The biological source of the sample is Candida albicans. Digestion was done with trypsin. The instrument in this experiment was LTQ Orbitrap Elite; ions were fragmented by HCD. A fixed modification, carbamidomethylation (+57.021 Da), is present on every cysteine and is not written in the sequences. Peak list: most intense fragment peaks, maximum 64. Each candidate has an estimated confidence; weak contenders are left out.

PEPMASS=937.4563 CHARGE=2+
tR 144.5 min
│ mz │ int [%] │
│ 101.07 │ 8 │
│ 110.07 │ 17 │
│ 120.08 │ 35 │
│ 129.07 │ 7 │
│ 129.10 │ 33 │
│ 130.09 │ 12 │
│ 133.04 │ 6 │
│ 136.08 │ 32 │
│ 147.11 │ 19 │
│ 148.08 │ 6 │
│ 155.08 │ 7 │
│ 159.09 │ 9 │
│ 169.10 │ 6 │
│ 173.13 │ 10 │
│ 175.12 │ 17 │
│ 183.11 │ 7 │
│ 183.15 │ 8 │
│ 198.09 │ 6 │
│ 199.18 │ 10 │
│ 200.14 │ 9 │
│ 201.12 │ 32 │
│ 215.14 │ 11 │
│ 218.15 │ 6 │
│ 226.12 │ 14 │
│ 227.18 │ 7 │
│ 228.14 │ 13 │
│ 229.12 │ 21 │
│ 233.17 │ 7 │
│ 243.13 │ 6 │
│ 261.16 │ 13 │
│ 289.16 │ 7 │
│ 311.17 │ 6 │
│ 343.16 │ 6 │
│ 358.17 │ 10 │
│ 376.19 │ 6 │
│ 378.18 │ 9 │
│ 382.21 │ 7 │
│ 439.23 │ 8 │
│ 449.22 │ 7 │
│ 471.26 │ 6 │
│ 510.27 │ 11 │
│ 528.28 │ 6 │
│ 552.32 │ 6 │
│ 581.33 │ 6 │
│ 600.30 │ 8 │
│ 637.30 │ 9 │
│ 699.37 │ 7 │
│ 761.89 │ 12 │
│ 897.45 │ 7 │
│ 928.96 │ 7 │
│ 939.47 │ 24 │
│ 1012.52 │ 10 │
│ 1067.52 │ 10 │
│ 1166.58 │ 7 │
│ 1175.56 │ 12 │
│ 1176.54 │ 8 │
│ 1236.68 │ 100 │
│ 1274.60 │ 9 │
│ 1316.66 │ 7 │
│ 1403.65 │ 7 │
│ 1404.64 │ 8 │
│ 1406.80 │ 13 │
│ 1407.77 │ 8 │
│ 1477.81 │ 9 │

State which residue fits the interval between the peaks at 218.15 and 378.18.
For a gap of 160.03, the match is cysteine (C) with carbamidomethylation, with residue mass 160.03.

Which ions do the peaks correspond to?
immonium F	120.08
y1-H2O	129.10
y1-NH3	130.09
immonium C(cam)	133.04
immonium Y	136.08
y1	147.11
y2-H2O	200.14
a2	201.12
y2	218.15
b2	229.12
b3	343.16
int. DFL	376.19
y3	378.18
y4	449.22
b4	471.26
b5	600.30
y6	637.30
b6	699.37
y8	897.45
y12	1403.65

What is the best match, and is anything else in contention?
DLNKEVYDFLSTACAK 99%

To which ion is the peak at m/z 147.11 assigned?
Identity of m/z 147.11: y1 - the last residue (K), charge 1+.